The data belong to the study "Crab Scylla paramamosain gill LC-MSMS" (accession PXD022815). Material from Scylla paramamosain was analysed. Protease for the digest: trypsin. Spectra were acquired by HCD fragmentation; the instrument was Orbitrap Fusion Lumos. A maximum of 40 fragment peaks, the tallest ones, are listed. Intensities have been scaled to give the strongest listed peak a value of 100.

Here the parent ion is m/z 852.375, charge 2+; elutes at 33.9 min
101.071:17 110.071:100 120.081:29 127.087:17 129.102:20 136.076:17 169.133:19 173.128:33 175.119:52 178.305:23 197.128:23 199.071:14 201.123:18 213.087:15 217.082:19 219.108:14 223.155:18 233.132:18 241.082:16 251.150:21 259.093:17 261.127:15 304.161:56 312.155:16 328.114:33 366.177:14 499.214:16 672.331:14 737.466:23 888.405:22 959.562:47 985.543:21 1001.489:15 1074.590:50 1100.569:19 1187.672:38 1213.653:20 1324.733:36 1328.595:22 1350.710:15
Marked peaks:
175.119,y1
304.161,y2
672.331,y6
888.405,y8
1001.489,y9
1328.595,y12
261.127,b2
499.214,y4-NH3
197.128,b2-CH4SO
312.155,b3-CH4SO
233.132,a2
328.114,internal-DPD
Top candidate: M[+15.9949]LDPDDISEGVPDER, 99%
Modified residues: oxidation on M1 | Matched intensity: 30% | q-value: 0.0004 | Taxon: Scylla paramamosain